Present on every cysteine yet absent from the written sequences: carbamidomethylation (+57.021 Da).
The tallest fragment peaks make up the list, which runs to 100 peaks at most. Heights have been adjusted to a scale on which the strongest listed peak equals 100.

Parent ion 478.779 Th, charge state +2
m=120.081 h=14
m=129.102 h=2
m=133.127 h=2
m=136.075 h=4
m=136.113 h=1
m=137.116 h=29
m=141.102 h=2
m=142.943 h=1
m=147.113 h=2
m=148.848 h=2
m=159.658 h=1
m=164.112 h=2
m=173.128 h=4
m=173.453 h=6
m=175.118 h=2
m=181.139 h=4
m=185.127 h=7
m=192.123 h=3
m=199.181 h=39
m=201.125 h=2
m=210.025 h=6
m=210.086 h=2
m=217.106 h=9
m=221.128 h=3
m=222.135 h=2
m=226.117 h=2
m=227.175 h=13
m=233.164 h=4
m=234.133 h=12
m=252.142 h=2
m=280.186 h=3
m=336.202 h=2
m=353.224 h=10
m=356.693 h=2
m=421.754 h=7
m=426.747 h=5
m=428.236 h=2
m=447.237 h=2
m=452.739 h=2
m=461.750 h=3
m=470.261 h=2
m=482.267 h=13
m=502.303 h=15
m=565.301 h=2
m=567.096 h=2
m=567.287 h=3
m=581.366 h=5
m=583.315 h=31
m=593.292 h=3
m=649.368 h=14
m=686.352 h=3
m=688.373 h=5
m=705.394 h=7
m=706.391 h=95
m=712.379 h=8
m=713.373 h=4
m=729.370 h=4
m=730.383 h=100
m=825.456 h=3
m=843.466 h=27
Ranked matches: {"ILFTEATR[Label:13C(6)]": "99%"}
Mods: a heavy SILAC label on R8
Molecular formula: C37[13C]6H71N11O13
Share of listed intensity explained: 48%
Backbone bonds with an ion: 6 of 7
Organism: Homo sapiens
Neutral mass: 955.543 Da
Order taken from the database: A6-T7
Ions assigned: 730.383 -> y6; 199.181 -> a2; 583.315 -> y5; 843.466 -> y7; 120.081 -> Imm-F; 482.267 -> y4; 227.175 -> b2; 353.224 -> y3; 712.379 -> y6-H2O; 181.139 -> y1; 825.456 -> y7-H2O; 470.261 -> prec-NH3++; 356.693 -> y6-H2O++; 565.301 -> y5-H2O; 164.112 -> y1-NH3

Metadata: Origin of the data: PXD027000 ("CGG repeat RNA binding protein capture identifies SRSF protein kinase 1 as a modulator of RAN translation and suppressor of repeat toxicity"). Taxonomy: Homo sapiens. Recorded for this sample: strain: HEK293T; material: cells; extract: FLAG pull-down of PP7-tagged RNA. Digested with trypsin. Precursors were fragmented using HCD; instrument: Orbitrap Fusion.